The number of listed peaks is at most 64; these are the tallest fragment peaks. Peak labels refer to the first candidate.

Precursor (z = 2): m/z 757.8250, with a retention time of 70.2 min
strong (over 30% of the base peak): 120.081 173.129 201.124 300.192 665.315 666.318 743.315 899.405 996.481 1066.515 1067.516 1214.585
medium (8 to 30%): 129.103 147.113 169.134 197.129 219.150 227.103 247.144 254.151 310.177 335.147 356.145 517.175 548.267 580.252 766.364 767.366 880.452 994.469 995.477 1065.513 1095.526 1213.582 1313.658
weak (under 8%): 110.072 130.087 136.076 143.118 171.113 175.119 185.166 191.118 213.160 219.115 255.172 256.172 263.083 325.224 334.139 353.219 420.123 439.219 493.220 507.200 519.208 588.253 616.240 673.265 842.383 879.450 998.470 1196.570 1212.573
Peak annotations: y1 (175.12), y2 (335.15), y4 (493.22), y5 (580.25), y6 (743.32), y7 (842.38), y8 (899.41), y9 (998.47), y10 (1095.53), y10^2 (548.27), b3 (420.12), b4 (517.18), b5 (616.24), b6 (673.27), a2 (263.08), a5 (588.25), internal PVG (254.15), internal PVGV (353.22), imm(F) (120.08), imm(Y) (136.08)
Interpretation: C[+39.9949]FEPVGVYSASC[+57.0215]R
Conf.: 70%
Neutral mass: 1513.635 Da

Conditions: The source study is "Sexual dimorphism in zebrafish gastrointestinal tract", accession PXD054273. Sample: Danio rerio. Proteins were proteolysed with trypsin. Instrument used: Q Exactive HF. Fragmentation used: HCD.